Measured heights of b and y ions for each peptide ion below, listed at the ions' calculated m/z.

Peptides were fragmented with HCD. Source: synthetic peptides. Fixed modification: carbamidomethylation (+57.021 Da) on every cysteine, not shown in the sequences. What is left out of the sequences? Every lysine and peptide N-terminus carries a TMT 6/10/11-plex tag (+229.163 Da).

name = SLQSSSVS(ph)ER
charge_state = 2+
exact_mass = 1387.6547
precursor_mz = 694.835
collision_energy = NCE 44
m/z Int. ion
175.119 1000 y1
304.162 210 y2
317.202 700 b1
430.286 430 b2
558.345 450 b3
645.377 290 b4
732.409 220 b5
819.441 190 b6
918.509 20 b7

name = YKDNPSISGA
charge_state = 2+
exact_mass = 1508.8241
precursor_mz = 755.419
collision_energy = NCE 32
m/z Int. ion
147.076 20 y2
234.108 40 y3
347.193 20 y4
393.234 30 b1
531.277 70 y6
538.811 120 b5 2+
582.327 1000 b6 2+
638.869 580 b7 2+
645.320 40 y7
682.385 420 b8 2+
710.895 160 b9 2+
750.491 10 b2
865.518 140 b3
979.561 120 b4
1117.605 20 y9
1163.646 50 b6
1276.730 20 b7

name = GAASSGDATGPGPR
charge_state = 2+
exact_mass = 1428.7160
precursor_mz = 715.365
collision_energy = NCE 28
m/z Int. ion
287.192 60 b1
358.229 140 b2
426.246 50 y4
429.266 160 b3
483.267 40 y5
516.298 70 b4
603.330 40 b5
655.352 1000 y7
775.378 850 b7
827.401 40 y9
846.415 80 b8
914.433 50 y10
947.463 100 b9
1001.465 110 y11
1004.485 150 b10
1072.502 110 y12
1143.539 40 y13

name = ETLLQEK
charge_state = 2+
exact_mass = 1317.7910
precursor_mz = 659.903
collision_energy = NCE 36
m/z Int. ion
359.213 861 b1
376.276 917 y1
460.260 694 b2
505.318 639 y2
573.345 1000 b3
633.377 833 y3
686.429 833 b4
746.461 778 y4
814.487 556 b5
859.545 417 y5
943.530 528 b6
960.593 722 y6

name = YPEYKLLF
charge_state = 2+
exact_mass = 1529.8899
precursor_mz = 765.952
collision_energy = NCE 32
m/z Int. ion
393.234 950 b1
490.286 20 b2
569.839 60 y7 2+
570.329 280 b5 2+
619.329 120 b3
626.871 410 b6 2+
683.413 570 b7 2+
749.512 90 y4
782.392 60 b4
912.576 120 y5
1041.618 40 y6
1138.671 1000 y7

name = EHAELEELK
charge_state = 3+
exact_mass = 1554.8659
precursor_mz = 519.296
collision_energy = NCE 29
m/z Int. ion
245.184 40 y2 2+
248.639 90 b2 2+
284.158 160 b3 2+
348.679 1000 b4 2+
359.213 30 b1
376.276 540 y1
405.221 520 b5 2+
430.768 20 y5 2+
469.743 550 b6 2+
489.360 500 y2
496.272 190 b2
534.264 500 b7 2+
567.309 120 b3
590.806 50 b8 2+
618.402 500 y3
696.351 350 b4
747.445 360 y4
809.435 90 b5
860.529 140 y5
938.478 50 b6
989.572 20 y6
1067.521 40 b7

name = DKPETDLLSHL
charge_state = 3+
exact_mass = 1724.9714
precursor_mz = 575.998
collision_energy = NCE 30
m/z Int. ion
132.102 20 y1
269.161 410 y2
345.197 110 b1
351.731 70 b2 2+
356.193 200 y3
464.779 50 b4 2+
469.277 20 y4
515.303 20 b5 2+
572.816 950 b6 2+
582.361 70 y5
629.358 590 b7 2+
685.900 690 b8 2+
691.398 40 y10 2+
729.416 1000 b9 2+
797.946 20 b10 2+
798.436 20 y7
1024.531 20 y9

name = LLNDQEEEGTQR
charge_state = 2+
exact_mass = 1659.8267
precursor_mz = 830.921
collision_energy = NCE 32
m/z Int. ion
175.119 360 y1
303.178 70 y2
343.254 740 b1
404.225 30 y3
456.338 370 b2
461.247 580 y4
570.381 190 b3
590.289 330 y5
685.408 1000 b4
719.332 250 y6
813.467 200 b5
848.374 110 y7
942.509 320 b6
976.433 790 y8
1071.552 340 b7
1091.460 180 y9
1200.595 360 b8
1205.503 420 y10
1257.616 100 b9
1318.587 560 y11
1358.664 100 b10
1486.722 170 b11

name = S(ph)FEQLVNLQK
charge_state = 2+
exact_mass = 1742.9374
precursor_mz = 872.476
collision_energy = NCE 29
m/z Int. ion
376.276 880 y1
397.169 600 b1
504.334 600 y2
544.237 40 b2
617.418 350 y3
673.280 400 b3
731.461 1000 y4
801.338 360 b4
830.530 750 y5
914.422 310 b5
943.614 460 y6
1013.491 360 b6
1071.672 370 y7
1127.534 120 b7
1200.715 220 y8
1240.618 110 b8
1347.783 350 y9
1368.676 120 b9